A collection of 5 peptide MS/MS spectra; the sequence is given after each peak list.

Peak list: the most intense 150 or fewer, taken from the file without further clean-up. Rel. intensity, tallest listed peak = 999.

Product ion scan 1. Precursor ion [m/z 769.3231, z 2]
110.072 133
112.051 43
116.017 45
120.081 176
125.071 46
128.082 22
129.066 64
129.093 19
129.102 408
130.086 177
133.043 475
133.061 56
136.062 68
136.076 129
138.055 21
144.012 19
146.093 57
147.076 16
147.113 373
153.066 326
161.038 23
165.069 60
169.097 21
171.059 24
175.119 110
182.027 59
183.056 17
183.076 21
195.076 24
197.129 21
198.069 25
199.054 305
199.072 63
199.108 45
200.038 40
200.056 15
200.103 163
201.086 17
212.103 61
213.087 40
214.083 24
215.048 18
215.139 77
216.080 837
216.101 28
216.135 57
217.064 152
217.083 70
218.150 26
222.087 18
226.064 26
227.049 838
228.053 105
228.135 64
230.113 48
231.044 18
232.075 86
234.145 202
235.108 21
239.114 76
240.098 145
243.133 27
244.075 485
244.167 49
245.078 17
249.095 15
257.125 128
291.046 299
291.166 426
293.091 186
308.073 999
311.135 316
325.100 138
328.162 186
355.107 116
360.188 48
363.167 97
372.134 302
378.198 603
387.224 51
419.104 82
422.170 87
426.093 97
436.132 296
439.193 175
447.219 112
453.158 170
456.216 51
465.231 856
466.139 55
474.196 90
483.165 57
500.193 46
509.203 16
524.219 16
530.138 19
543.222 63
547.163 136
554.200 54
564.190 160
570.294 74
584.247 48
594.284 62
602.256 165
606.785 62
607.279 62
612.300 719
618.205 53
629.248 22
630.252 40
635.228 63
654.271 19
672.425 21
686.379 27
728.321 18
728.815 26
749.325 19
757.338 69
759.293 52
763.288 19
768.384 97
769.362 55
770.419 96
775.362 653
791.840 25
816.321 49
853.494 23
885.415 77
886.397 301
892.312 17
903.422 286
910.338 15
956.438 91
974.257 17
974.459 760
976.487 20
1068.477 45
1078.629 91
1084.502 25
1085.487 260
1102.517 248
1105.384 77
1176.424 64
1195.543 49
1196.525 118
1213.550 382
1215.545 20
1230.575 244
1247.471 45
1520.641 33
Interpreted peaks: {"120.081": "F immonium", "129.102": "y1-H2O", "130.086": "y1-NH3", "133.043": "a1", "136.076": "Y immonium", "147.113": "y1", "200.103": "int(QA)", "216.135": "y2-H2O", "234.145": "y2", "235.108": "int(FS)", "244.075": "b2-CH4SO", "245.078": "b2-CH4SO 13C", "257.125": "int(QQ)", "291.166": "y3", "308.073": "b2", "328.162": "int(QQA)", "360.188": "y4-H2O", "363.167": "int(AQY)", "372.134": "b3-CH4SO", "378.198": "y4", "419.104": "b3-NH3", "436.132": "b3", "447.219": "y5-H2O", "465.231": "y5", "500.193": "b4-CH4SO", "547.163": "b4-NH3", "564.190": "b4", "594.284": "y6-H2O", "606.785": "y11-H2O(2+)", "607.279": "y11-NH3(2+)", "612.300": "y6", "618.205": "b5-NH3", "635.228": "b5", "763.288": "b6", "775.362": "y7", "885.415": "y8-H2O", "886.397": "y8-NH3", "903.422": "y8", "974.459": "y9", "1084.502": "y10-H2O", "1085.487": "y10-NH3", "1102.517": "y10", "1213.550": "y11-NH3", "1230.575": "y11"}
Putative peptide: C[Carbamidomethyl]M[Oxidation]QQAQYFSSGSK (very strong)
Order not fixed by the main ion series: C1-M2

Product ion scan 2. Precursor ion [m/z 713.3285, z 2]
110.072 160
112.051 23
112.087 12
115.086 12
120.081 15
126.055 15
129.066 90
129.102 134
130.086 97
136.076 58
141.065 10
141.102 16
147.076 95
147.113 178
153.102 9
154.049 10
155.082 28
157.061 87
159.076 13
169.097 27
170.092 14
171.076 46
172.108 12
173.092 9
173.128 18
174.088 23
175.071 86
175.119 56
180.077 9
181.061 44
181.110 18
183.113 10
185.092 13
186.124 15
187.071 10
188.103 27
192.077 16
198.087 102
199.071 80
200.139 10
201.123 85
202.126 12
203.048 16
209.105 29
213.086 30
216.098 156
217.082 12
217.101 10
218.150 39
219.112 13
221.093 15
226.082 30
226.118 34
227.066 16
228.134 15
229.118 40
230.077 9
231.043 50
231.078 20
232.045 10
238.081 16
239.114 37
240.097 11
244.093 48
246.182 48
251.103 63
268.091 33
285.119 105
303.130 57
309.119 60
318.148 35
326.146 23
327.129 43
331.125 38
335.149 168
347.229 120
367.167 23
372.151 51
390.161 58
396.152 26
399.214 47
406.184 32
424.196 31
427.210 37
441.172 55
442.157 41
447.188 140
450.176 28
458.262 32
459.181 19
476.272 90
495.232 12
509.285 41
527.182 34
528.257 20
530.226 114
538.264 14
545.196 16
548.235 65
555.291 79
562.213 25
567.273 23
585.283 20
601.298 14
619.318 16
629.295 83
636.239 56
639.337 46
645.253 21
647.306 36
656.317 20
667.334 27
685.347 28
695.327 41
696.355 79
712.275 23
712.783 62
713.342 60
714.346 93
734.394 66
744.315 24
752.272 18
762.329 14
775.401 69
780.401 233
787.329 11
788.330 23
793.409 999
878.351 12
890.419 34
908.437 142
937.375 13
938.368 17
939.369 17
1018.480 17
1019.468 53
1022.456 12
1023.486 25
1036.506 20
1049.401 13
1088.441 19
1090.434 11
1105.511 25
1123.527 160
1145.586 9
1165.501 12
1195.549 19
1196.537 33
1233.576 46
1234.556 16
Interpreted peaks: {"129.102": "y1-H2O", "130.086": "y1-NH3", "136.076": "Y immonium", "147.076": "a2", "147.113": "y1", "155.082": "int(PG)", "157.061": "b2-H2O", "173.128": "int(TV-CO)", "175.071": "b2", "183.113": "int(TV-H2O)", "185.092": "int(DP-CO)", "188.103": "int(SQ-CO)", "198.087": "int(SQ-H2O)", "201.123": "int(TV)", "202.126": "int(TV) 13C", "213.086": "int(DP)", "216.098": "int(SQ)", "217.101": "int(SQ) 13C", "221.093": "int(GY)", "244.093": "int(QD)", "246.182": "y2", "285.119": "b3-H2O", "303.130": "b3", "318.148": "int(PGY)", "331.125": "int(SQD)", "347.229": "y3", "372.151": "b4-H2O", "390.161": "b4", "447.188": "int(PGYE)", "458.262": "y4-H2O", "459.181": "int(QSQD)", "476.272": "y4", "548.235": "int(PGYET)", "639.337": "y5", "647.306": "int(PGYETV)", "696.355": "y6", "775.401": "y7-H2O", "787.329": "b8", "793.409": "y7", "890.419": "y8-H2O", "908.437": "y8", "1018.480": "y9-H2O", "1019.468": "y9-NH3", "1105.511": "y10-H2O", "1123.527": "y10", "1233.576": "y11-H2O", "1234.556": "y11-NH3"}
Putative peptide: SSQSQDPGYETVK (very strong)
Order not fixed by the main ion series: none

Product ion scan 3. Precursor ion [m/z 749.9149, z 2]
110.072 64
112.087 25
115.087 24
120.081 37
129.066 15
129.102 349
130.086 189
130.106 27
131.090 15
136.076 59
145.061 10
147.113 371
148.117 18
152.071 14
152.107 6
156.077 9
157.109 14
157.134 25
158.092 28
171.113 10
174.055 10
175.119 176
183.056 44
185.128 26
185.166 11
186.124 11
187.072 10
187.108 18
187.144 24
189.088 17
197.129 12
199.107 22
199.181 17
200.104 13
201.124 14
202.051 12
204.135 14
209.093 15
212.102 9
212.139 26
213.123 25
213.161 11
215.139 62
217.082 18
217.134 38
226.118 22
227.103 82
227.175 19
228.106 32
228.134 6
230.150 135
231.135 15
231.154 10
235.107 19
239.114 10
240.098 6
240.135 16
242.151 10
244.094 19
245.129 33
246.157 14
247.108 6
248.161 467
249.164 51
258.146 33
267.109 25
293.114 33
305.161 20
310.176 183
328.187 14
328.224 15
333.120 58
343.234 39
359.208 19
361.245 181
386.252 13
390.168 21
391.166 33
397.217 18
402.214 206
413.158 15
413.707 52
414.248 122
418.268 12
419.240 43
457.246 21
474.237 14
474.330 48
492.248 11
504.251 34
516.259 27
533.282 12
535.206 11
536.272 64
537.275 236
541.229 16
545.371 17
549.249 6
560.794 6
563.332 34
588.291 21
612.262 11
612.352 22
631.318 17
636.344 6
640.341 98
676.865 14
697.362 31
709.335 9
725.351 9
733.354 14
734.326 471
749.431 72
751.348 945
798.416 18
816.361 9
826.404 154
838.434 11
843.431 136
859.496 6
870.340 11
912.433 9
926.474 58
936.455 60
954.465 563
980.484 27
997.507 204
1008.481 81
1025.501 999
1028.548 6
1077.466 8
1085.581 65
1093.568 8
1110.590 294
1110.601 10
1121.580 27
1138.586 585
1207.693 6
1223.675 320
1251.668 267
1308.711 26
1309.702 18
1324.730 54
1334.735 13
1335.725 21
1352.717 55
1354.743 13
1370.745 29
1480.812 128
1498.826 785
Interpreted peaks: {"112.087": "R-NH3 immonium", "129.102": "y1-H2O", "130.086": "y1-NH3", "130.106": "y1-H2O 13C", "131.090": "y1-NH3 13C", "145.061": "b2", "147.113": "y1", "148.117": "y1 13C", "157.134": "int(AL-CO)", "171.113": "int(GL)", "185.128": "int(AL)", "187.072": "int(EG)", "187.144": "int(LT-CO)", "197.129": "int(LT-H2O)", "199.107": "int(PE-CO)", "199.181": "int(LL-CO)", "200.104": "int(QA)", "209.093": "int(PE-H2O)", "215.139": "int(LT)", "227.103": "int(PE)", "227.175": "int(LL)", "228.106": "int(PE) 13C", "230.150": "a3", "231.135": "y2-NH3", "231.154": "a3 13C", "240.135": "b3-H2O", "248.161": "y2", "249.164": "y2 13C", "258.146": "b3", "328.224": "int(LLT)", "343.234": "y3-H2O", "361.245": "y3", "386.252": "a4", "397.217": "b4-NH3", "413.707": "b8(2+)", "414.248": "b4", "474.330": "y4", "504.251": "b10-H2O(2+)", "541.229": "int(PEGEQ)", "545.371": "y5", "560.794": "b11-H2O(2+)", "612.262": "int(PEGEQA)", "640.341": "b6", "676.865": "b13(2+)", "697.362": "b7", "798.416": "a8", "826.404": "b8", "859.496": "y8", "926.474": "a9", "936.455": "b9-H2O", "954.465": "b9", "997.507": "a10", "1008.481": "b10-NH3", "1025.501": "b10", "1085.581": "y10", "1110.590": "a11", "1138.586": "b11", "1223.675": "y11-H2O", "1251.668": "b12", "1324.730": "a13", "1352.717": "b13", "1498.826": "p"}
Putative peptide: SGLRPEGEQALLTK (very strong)
Order not fixed by the main ion series: S1-G2, P5-E6

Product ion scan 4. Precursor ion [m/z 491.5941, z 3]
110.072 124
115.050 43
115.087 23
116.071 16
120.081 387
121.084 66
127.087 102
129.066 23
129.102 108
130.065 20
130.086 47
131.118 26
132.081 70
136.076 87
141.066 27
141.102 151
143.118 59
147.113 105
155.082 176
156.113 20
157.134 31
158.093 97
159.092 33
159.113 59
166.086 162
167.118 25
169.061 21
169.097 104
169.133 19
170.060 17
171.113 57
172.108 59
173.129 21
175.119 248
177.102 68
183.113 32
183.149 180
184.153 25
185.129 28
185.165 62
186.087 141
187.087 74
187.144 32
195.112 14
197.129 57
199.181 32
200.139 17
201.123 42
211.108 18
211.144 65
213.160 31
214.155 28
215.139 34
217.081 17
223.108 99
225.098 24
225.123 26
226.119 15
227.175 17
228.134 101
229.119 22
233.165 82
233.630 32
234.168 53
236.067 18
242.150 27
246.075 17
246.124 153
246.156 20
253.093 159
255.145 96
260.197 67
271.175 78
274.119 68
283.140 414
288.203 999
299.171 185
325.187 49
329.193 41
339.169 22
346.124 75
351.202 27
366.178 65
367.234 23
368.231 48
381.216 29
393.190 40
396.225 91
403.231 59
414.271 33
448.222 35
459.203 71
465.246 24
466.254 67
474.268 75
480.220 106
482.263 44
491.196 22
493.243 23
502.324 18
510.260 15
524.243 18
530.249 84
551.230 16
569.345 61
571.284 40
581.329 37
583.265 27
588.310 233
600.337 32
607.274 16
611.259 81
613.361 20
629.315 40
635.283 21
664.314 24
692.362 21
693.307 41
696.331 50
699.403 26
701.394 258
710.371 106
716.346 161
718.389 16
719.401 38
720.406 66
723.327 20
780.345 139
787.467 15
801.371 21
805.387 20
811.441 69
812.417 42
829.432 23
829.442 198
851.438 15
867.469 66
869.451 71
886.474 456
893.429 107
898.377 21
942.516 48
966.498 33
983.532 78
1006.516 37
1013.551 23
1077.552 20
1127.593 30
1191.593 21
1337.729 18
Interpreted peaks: {"110.072": "H immonium", "136.076": "Y immonium", "141.102": "a2", "158.093": "y1-NH3", "169.097": "b2", "175.119": "y1", "246.156": "y2", "329.193": "y3-CH4SO", "368.231": "a4", "393.190": "y3", "396.225": "b4", "466.254": "y4-CH4SO", "530.249": "y4", "629.315": "y5-CH4SO", "692.362": "y12-H2O(2+)", "693.307": "y5", "716.346": "y6-CH4SO", "780.345": "y6", "829.432": "y7-CH4SO", "893.429": "y7", "942.516": "y8-CH4SO", "1006.516": "y8", "1013.551": "y9-CH4SO", "1077.552": "y9", "1127.593": "y10-CH4SO", "1191.593": "y10", "1337.729": "y12-CH4SO"}
Putative peptide: APLNALLSYHM[Oxidation]AR (strong)
Order not fixed by the main ion series: A1-P2

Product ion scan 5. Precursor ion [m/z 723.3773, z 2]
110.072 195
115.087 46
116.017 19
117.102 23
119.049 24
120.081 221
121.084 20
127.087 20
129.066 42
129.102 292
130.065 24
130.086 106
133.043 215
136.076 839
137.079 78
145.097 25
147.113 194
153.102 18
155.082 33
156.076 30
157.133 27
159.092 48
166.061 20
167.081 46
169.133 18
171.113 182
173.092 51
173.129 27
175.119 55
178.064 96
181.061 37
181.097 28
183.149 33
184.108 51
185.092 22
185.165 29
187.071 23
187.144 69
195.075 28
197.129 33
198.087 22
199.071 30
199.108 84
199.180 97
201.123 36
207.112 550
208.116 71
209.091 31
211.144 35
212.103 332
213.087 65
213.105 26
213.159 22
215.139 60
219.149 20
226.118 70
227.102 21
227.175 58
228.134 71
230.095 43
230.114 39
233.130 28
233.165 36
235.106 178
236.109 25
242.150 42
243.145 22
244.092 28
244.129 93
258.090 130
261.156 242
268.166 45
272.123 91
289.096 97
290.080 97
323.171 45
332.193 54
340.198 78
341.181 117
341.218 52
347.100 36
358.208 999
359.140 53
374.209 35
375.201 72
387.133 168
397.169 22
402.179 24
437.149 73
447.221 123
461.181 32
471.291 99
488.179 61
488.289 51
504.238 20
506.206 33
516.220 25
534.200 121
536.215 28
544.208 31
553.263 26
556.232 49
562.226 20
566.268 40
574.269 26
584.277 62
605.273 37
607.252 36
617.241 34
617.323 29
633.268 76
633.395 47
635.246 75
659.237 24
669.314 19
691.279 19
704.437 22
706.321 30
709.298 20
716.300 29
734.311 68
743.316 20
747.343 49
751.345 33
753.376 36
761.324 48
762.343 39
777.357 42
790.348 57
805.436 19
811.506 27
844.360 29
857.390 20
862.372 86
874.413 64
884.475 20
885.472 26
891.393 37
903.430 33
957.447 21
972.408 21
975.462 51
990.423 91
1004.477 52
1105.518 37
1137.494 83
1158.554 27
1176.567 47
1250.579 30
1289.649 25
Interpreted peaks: {"120.081": "F immonium", "121.084": "F immonium 13C", "129.102": "y1-H2O", "130.086": "y1-NH3", "133.043": "C(cam) immonium", "147.113": "y1", "171.113": "a2", "181.097": "b2-H2O", "199.108": "b2", "243.145": "y2-H2O", "244.129": "y2-NH3", "261.156": "y2", "340.198": "y3-H2O", "341.181": "y3-NH3", "341.218": "int(VQL)", "358.208": "y3", "359.140": "b3", "375.201": "int(FVQ)", "387.133": "int(PC[Carbamidomethyl]E)", "437.149": "int(C[Carbamidomethyl]EF)", "471.291": "y4", "488.179": "b4", "488.289": "int(FVQL)", "534.200": "int(PC[Carbamidomethyl]EF)", "536.215": "int(C[Carbamidomethyl]EFV)", "607.252": "a5", "617.241": "b5-H2O", "633.268": "int(PC[Carbamidomethyl]EFV)", "635.246": "b5", "706.321": "a6", "716.300": "b6-H2O", "734.311": "b6", "761.324": "int(PC[Carbamidomethyl]EFVQ)", "811.506": "y7", "844.360": "b7-H2O", "862.372": "b7", "957.447": "b8-H2O", "975.462": "b8"}
Putative peptide: TPC[Carbamidomethyl]EFVQLIPNK (very strong)
Protein: BLOC-2 complex member HPS5 homolog (LOC118271173, A0A9R0D776) | Order not fixed by the main ion series: T1-P2

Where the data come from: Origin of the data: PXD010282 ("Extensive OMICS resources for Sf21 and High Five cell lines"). The study covers Spodoptera frugiperda and Trichoplusia ni. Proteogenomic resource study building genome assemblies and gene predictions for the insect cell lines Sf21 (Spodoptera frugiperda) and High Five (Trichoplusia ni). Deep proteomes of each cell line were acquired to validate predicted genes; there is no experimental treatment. Proteolytic enzyme: trypsin. Note that fragments of known charge are reported as if singly charged.